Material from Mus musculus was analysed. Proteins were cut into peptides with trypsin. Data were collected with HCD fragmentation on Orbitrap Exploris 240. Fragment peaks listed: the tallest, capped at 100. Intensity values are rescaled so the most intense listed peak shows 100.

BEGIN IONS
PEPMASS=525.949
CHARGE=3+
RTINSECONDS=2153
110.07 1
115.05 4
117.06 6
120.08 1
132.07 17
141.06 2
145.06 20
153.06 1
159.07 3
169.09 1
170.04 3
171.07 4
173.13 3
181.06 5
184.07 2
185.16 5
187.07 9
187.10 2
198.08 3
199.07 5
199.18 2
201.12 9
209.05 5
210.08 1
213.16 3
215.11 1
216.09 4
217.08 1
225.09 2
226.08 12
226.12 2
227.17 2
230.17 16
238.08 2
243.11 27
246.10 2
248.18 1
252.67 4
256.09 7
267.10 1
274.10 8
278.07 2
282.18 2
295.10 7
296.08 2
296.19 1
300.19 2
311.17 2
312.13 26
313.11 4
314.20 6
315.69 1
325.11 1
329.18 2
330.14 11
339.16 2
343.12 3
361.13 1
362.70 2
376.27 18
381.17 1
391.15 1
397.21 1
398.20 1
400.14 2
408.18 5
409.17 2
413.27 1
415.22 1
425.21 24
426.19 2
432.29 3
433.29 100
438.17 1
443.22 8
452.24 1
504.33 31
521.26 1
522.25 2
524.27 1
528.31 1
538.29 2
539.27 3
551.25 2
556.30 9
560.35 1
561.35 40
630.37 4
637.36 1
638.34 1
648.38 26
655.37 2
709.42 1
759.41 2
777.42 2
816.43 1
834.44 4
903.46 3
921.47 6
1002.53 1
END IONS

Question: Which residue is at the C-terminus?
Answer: Lysine (K).

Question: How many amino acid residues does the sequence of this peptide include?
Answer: It has 14 residues.

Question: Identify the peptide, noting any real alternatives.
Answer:
  NQSIIVSGESGAGK(+229.16) (99%)

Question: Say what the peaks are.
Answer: [(117.06, "int(SG-CO)"), (145.06, "int(SG)"), (159.07, "int(GE-CO)"), (169.09, "int(VS-H2O)"), (173.13, "int(SI-CO)"), (185.16, "int(IV-CO)"), (187.07, "int(GE)"), (187.10, "int(VS)"), (198.08, "int(QS-H2O)"), (199.07, "int(ES-H2O)"), (199.18, "int(II-CO)"), (201.12, "int(SI)"), (213.16, "int(IV)"), (215.11, "a2"), (216.09, "int(QS)"), (217.08, "int(ES)"), (225.09, "b2-H2O"), (226.08, "b2-NH3"), (227.17, "int(II)"), (230.17, "cleaved tag"), (243.11, "b2"), (252.67, "y3^2+"), (256.09, "int(SGE-H2O)"), (274.10, "int(SGE)"), (282.18, "int(IVS-H2O)"), (296.19, "int(SII-H2O)"), (300.19, "int(IVS)"), (311.17, "int(QSI-H2O)"), (312.13, "b3-H2O"), (313.11, "b3-NH3"), (314.20, "int(SII)"), (315.69, "y5-H2O^2+"), (329.18, "int(QSI)"), (330.14, "b3"), (361.13, "int(SGES)"), (376.27, "y1"), (413.27, "int(SIIV)"), (415.22, "a4"), (425.21, "b4-H2O"), (426.19, "b4-NH3"), (433.29, "y2"), (443.22, "b4"), (452.24, "y8-H2O^2+"), (504.33, "y3"), (528.31, "a5"), (538.29, "b5-H2O"), (539.27, "b5-NH3"), (556.30, "b5"), (561.35, "y4"), (630.37, "y5-H2O"), (637.36, "b6-H2O"), (638.34, "b6-NH3"), (648.38, "y5"), (655.37, "b6"), (759.41, "y6-H2O"), (777.42, "y6"), (816.43, "y7-H2O"), (834.44, "y7"), (903.46, "y8-H2O"), (921.47, "y8"), (1002.53, "y9-H2O")]

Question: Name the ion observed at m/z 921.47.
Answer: m/z: 921.47 | Ion: y8 | Description: the last 8 residues (SGESGAGK), charge 1+